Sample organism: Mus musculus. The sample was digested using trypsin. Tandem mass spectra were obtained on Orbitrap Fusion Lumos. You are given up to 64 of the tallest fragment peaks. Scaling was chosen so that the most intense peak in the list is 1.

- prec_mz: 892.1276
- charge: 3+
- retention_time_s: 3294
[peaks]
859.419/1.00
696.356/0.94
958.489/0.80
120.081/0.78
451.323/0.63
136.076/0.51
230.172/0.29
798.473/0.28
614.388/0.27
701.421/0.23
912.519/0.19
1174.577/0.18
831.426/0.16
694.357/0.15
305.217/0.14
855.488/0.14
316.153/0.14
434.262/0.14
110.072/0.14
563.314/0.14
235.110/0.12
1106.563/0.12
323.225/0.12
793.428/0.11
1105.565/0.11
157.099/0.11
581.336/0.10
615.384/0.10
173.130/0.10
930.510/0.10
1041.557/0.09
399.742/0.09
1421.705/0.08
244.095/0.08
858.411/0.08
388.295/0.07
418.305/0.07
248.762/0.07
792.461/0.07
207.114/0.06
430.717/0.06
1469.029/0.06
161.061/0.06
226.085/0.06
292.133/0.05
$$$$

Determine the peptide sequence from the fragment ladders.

The precursor ion at m/z 892.1276 carries charge 3+, so its neutral mass is 2673.361 Da.

y ions, from the C-terminus, starting at water plus a proton (19.018):
y1 451.323: +432.305 = K(+304.21)
y2 614.388: +163.065 = Y
y3 701.421: +87.033 = S
y4 798.473: +97.052 = P
y5 855.488: +57.015 = G
y6 912.519: +57.031 = G
y7 1041.557: +129.038 = E
Remaining mass between the last y ion and MH+: 1632.81 = an unresolved gap

Stepping through the b ions from the N-terminus, beginning from a proton (1.007):
b1 434.262: +433.255 = E with the terminal +304.21
b2 581.336: +147.074 = F
b3 696.356: +115.020 = D
b4 859.419: +163.063 = Y
b5 958.489: +99.070 = V
b6 1105.565: +147.076 = F

b 1105.565 plus y 1041.557 differs from the neutral mass plus two protons by 528.25 = an unresolved gap

That gives [TMTpro]-EFDYVF[528.25 Da]EGGPSYK[TMTpro]; these steps do not settle the rest.

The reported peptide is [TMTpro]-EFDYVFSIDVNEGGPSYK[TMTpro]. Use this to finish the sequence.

Gap 528.25 -> SIDVN (528.254)
Whole peptide: calculated 2673.346 Da, measured 2673.361.

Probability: 99%
Peak annotations:
451.32  y1+ +K[TMTpro]
614.39  y2+ +Y
701.42  y3+ +S
798.47  y4+ +P
399.74  y4++
855.49  y5+ +G
912.52  y6+ +G
1041.56  y7+ +E
434.26  b1+ +[TMTpro]-E
581.34  b2+ +F
696.36  b3+ +D
859.42  b4+ +Y
958.49  b5+ +V
1105.57  b6+ +F
563.31  b2-H2O+
1174.58  b7-H2O+
831.43  a4+
207.11  int FS-CO
226.09  int NE-H2O
235.11  int FS
244.10  int NE
316.15  int SID
120.08  F immonium
136.08  Y immonium
305.22  intact tag
1106.56  b6+ isotope